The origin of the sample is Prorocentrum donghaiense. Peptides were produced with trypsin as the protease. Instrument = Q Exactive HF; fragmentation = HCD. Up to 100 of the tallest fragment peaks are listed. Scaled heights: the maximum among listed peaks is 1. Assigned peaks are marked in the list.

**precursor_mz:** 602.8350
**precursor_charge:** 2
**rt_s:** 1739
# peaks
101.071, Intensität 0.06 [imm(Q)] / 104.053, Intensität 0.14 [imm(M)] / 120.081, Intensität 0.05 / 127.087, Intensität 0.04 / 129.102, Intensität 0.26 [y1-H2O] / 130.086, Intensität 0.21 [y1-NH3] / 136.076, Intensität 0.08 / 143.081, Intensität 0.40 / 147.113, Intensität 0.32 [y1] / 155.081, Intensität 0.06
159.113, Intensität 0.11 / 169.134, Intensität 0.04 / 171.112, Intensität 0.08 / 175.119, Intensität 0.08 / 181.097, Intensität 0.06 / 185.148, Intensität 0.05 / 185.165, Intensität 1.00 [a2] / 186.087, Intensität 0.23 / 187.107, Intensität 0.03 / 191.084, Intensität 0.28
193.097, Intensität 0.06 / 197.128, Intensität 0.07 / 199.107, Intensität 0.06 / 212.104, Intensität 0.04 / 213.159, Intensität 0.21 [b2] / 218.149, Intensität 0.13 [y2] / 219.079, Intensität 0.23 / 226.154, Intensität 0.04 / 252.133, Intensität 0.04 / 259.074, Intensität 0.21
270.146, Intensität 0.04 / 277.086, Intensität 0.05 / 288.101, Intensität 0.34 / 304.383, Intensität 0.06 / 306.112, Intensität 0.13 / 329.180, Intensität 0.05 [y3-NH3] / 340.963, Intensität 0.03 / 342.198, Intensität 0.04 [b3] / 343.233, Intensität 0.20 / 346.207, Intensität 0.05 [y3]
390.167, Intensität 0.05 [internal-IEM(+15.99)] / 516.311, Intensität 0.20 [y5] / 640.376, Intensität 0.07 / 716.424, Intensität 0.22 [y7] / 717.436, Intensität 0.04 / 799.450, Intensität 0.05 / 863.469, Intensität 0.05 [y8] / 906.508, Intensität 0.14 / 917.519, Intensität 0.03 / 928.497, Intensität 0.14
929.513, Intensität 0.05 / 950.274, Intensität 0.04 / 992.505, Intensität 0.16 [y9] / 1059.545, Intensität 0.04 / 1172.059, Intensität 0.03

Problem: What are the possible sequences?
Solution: VIEM(+15.99)LSGLQAK 99%

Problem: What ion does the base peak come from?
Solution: Ion: a2. m/z: 185.165. Corresponds to the first 2 residues (VI), charge 1+, minus CO.

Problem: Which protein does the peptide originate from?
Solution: Uncharacterized protein (PCOR1329_LOCUS20054, A0ABN9RG54, Prorocentrum cordatum), residues 27 to 37; the same sequence is also encoded elsewhere (other genes: 1).

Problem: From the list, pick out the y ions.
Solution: y1, y2, y3, y5, y7, y8 and y9.